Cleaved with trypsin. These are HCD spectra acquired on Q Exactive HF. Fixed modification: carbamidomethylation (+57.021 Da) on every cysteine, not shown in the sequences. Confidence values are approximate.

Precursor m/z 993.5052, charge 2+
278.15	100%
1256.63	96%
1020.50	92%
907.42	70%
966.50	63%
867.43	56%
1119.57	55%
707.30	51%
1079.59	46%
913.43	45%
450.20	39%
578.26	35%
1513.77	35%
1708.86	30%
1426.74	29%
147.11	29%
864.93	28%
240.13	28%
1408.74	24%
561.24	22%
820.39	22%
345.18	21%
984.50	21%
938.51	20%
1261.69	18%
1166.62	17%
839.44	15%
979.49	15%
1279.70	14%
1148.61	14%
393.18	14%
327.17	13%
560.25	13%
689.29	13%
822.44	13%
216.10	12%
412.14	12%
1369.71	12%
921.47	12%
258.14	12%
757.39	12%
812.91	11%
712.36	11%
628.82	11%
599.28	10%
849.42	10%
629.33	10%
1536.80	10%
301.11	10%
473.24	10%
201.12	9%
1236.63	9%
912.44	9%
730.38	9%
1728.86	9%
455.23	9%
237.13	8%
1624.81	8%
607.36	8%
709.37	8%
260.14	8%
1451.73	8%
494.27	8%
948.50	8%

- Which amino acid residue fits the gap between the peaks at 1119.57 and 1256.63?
  The residue matching the gap of 137.06 is histidine (H), residue mass 137.06.

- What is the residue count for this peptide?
  19 amino acid residues.

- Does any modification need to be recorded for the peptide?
  None to report.

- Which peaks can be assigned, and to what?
  y_1 +K: 147.11
y_2 +M: 278.15
y_3 +D: 393.18
y_4 +G: 450.20
y_5 +Q: 578.26
y_6 +E: 707.30
y_7 +I: 820.39
y_8 +S: 907.42
y_9 +L: 1020.50
y_10 +V: 1119.57
y_11 +H: 1256.63
y_11++: 628.82
y_12 +I: 1369.71
y_13 +G: 1426.74
y_14 +S: 1513.77
y_14++: 757.39
y_16 +SQ: 1728.86
y_16++: 864.93
y_17++ +I: 921.47
b_3 +GSI: 258.14
b_4 +S: 345.18
b_5 +Q: 473.24
b_8 +SGI: 730.38
b_9 +H: 867.43
b_10 +V: 966.50
b_11 +L: 1079.59
b_12 +S: 1166.62
b_13 +I: 1279.70
b_14 +E: 1408.74
b_15 +Q: 1536.80
b_17 +GD: 1708.86
y_2-H2O: 260.14
y_5-H2O: 560.25
y_5-NH3: 561.24
y_6-H2O: 689.29
y_15-NH3: 1624.81
y_15-NH3++: 812.91
b_3-H2O: 240.13
b_4-H2O: 327.17
b_5-H2O: 455.23
b_7-H2O: 599.28
b_8-H2O: 712.36
b_9-H2O: 849.42
b_10-H2O: 948.50
b_12-H2O: 1148.61
b_13-H2O: 1261.69
a_9: 839.44
a_10: 938.51
p-H2O++: 984.50
internal-SI: 201.12
internal-SQ: 216.10
internal-HV: 237.13
internal-QGD: 301.11

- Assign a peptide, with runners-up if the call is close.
  GSISQSGIHVLSIEQGDMK
Probability correct: 99%
Other contenders: none in contention

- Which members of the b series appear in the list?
  b3, b4, b5, b8, b9, b10, b11, b12, b13, b14, b15 and b17.

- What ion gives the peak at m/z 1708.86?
  For m/z 1708.86, the assignment is b_17: the first 17 residues (GSISQSGIHVLSIEQGD), charge 1+.